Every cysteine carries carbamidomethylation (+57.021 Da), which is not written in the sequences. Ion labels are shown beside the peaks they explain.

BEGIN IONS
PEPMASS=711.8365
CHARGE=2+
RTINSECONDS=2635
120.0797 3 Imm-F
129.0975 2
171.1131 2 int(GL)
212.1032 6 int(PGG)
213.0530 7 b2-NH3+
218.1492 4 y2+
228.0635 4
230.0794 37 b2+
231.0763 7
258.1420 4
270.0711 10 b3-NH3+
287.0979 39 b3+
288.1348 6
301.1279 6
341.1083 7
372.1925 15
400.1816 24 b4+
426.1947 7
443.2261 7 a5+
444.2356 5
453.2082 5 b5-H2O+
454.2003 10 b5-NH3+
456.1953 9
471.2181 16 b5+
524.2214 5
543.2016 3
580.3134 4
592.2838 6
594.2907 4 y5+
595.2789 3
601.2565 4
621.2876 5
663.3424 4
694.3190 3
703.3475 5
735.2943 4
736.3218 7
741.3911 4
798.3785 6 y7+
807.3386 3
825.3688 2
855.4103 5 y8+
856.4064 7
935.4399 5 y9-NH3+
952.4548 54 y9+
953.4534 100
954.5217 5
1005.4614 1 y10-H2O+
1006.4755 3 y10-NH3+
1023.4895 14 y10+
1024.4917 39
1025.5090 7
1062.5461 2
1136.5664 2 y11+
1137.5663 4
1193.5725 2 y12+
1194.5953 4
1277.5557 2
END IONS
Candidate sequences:
- NDGLAPGGFNFDAK | 99%
Modifications: none; Elemental formula: C63H91N17O21; Monoisotopic mass: 1421.6575 Da; Mass error: +0.6 ppm; Intensity explained: 47%; Bond coverage: 8 of 13; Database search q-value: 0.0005

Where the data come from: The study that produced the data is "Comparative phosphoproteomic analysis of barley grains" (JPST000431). Digested with trypsin. The spectra were recorded on TripleTOF 5600.